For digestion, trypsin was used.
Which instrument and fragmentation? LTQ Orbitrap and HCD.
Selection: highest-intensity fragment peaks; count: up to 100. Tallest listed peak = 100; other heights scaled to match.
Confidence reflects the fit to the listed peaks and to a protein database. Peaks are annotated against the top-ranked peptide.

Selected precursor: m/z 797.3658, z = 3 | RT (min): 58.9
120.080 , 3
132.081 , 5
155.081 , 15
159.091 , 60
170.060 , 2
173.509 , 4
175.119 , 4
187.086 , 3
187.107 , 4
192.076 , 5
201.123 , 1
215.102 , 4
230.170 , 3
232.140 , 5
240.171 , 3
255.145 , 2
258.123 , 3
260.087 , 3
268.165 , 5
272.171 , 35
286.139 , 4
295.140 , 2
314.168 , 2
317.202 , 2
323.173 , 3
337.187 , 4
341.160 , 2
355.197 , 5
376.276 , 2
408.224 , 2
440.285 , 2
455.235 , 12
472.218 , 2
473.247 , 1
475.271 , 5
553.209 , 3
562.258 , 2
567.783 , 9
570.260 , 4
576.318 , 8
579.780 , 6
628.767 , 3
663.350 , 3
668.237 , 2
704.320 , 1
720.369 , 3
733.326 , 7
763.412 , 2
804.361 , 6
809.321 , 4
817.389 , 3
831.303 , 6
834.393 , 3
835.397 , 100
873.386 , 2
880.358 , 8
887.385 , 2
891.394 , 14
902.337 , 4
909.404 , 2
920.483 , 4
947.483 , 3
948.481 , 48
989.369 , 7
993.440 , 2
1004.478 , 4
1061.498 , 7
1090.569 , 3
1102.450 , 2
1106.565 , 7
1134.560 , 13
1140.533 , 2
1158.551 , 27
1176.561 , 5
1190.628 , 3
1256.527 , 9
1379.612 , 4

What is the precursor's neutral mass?
2389.076 Da, found by subtracting 1.00728 from the m/z and multiplying the difference by 3.

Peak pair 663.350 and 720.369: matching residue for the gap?
The gap comes to 57.019. The residue that fits is glycine (G), residue mass 57.021.

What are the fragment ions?
y1 at 175.119; y2 at 272.171; y4 at 553.209; y5 at 668.237; y6 at 831.303; y7 at 902.337; y8 at 989.369; y9 at 1102.450; y11 at 1256.527; y11++ at 628.767; b1 at 317.202; b3 at 475.271; b4 at 576.318; b5 at 663.350; b6 at 720.369; b7 at 835.397; b8 at 948.481; b9 at 1134.560; y2-NH3 at 255.145; y4-H3PO4 at 455.235; y5-H3PO4 at 570.260; y6-H3PO4 at 733.326; y7-H3PO4 at 804.361; y8-H3PO4 at 891.394; y9-H3PO4 at 1004.478; y10-H3PO4 at 1061.498; y11-H3PO4 at 1158.551; y11-H3PO4++ at 579.780; b7-H2O at 817.389; a8 at 920.483; a9 at 1106.565; internal PG at 155.081; internal LS at 201.123; internal SGD at 260.087; internal PGL at 268.165; internal GDI at 286.139; internal WPG at 341.160; internal PGLS at 355.197; internal GDIW at 472.218; W immonium at 159.091; tag ion at 230.170

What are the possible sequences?
[TMT6plex]-SSATSGDIWPGLSAYDNS[Phospho]PR
Est. probability: 0.99